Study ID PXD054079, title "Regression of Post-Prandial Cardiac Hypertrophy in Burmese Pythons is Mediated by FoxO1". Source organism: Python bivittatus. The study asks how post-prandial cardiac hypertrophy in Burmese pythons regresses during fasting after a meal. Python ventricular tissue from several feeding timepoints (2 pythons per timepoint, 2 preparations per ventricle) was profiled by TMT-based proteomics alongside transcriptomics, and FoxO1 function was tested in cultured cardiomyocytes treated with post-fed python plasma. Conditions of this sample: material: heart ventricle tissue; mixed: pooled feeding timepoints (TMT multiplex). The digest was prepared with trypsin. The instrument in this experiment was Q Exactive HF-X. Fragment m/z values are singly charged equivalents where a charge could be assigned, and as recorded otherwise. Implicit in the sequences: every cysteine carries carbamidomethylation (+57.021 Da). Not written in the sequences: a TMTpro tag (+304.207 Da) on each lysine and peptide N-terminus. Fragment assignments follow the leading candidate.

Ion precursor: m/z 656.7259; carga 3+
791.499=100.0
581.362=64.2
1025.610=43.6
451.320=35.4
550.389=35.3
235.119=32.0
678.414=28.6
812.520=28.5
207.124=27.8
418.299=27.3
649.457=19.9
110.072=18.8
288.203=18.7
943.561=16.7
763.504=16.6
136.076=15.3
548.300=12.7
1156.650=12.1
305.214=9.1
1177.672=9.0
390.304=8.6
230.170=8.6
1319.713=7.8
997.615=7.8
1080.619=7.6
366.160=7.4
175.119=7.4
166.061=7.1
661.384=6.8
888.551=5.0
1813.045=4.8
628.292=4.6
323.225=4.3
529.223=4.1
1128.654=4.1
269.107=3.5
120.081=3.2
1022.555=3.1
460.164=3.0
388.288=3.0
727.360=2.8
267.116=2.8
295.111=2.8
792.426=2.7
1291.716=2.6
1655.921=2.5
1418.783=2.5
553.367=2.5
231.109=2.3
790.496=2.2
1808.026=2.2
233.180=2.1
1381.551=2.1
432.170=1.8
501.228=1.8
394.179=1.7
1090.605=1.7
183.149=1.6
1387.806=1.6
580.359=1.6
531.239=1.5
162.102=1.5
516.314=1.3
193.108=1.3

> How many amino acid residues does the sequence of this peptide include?
11 residues.

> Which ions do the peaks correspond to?
* 791.499 = b4
* 581.362 = b2
* 1025.610 = b6
* 451.320 = y1
* 550.389 = y2
* 235.119 = internal-PH
* 678.414 = b3
* 812.520 = y4
* 207.124 = internal-PH-CO
* 418.299 = b1
* 649.457 = y3
* 110.072 = H immonium
* 943.561 = y5
* 763.504 = a4
* 136.076 = Y immonium
* 1156.650 = b7
* 305.214 = whole tag
* 1177.672 = y7
* 390.304 = a1
* 1319.713 = b8
* 997.615 = a6
* 1080.619 = y6
* 366.160 = internal-PHM
* 888.551 = b5
* 628.292 = internal-PHMYV
* 529.223 = internal-PHMY
* 1128.654 = a7
* 269.107 = internal-HM
* 727.360 = internal-PHMYVV
* 267.116 = internal-MY-CO
* 295.111 = internal-MY
* 1291.716 = a8
* 1418.783 = b9
* 553.367 = a2
* 432.170 = internal-HMY
* 394.179 = internal-MYV
* 1387.806 = y9
* 531.239 = internal-HMYV

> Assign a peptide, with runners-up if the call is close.
IYPLPHMYVVK
Probability correct: 0.99

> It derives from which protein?
Succinate dehydrogenase [ubiquinone] iron-sulfur subunit, mitochondrial (SDHB, A0A9F2R9W7), residues 57 to 67.

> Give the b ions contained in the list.
b1, b2, b3, b4, b5, b6, b7, b8 and b9.